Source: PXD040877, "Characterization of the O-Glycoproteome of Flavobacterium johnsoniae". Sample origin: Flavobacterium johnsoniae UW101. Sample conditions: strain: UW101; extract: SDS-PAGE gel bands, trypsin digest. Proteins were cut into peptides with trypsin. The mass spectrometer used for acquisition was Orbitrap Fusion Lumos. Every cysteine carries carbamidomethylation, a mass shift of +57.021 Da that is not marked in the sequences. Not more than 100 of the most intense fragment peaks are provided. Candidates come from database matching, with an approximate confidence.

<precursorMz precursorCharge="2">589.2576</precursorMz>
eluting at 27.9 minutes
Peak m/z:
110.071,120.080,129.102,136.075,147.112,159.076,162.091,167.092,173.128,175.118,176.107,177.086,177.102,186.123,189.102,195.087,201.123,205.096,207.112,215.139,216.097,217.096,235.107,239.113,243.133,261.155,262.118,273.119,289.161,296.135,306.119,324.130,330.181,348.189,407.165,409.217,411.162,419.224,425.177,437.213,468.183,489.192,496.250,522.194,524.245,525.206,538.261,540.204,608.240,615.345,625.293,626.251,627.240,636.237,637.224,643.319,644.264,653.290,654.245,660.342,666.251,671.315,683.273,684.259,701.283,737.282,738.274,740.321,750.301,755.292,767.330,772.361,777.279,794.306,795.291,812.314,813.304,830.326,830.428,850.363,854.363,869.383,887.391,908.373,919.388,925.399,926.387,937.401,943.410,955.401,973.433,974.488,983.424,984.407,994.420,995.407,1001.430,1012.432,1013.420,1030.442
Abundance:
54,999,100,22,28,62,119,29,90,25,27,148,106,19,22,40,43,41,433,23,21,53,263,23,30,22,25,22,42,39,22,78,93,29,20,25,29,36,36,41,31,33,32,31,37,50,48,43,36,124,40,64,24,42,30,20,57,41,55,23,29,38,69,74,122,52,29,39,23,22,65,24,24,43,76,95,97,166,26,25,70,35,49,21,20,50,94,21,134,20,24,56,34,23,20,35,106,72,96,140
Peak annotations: 110.071 immonium H; 120.080 immonium F; 159.076 y2-H2O; 167.092 int(GH-CO); 173.128 int(SI-CO); 177.086 y2; 195.087 int(GH); 201.123 int(SI); 207.112 a2; 215.139 int(IE-CO); 216.097 int(NT); 217.096 b2-H2O; 235.107 b2; 239.113 int(HT); 243.133 int(IE); 273.119 y3-H2O; 296.135 int(GHT); 306.119 int(EGH-H2O); 324.130 int(EGH); 330.181 b3-H2O; 348.189 b3; 411.162 int(GHTD); 425.177 int(EGHT); 437.213 int(IEGH); 468.183 int(HTDN); 489.192 y5-H2O; 626.251 y6-H2O; 627.240 y6-NH3; 643.319 a6; 644.264 y6; 671.315 b6; 683.273 y7-H2O; 684.259 y7-NH3; 701.283 y7; 772.361 b7; 812.314 y8-H2O; 813.304 y8-NH3; 830.326 y8; 869.383 b8-H2O; 887.391 b8; 925.399 y9-H2O; 926.387 y9-NH3; 943.410 y9; 973.433 a9; 983.424 b9-H2O; 984.407 b9-NH3; 1001.430 b9; 1012.432 y10-H2O; 1013.420 y10-NH3; 1030.442 y10
Proposed peptides:
- FSIEGHTDNTG (confidence 0.99)
Precursor mass error: -3.5 ppm; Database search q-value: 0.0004; From protein: OmpA/MotB domain protein (Fjoh_0697, A5FM39); Protein positions: 408-418; Taxon: Flavobacterium johnsoniae; Stretches of unproven order: T10-G11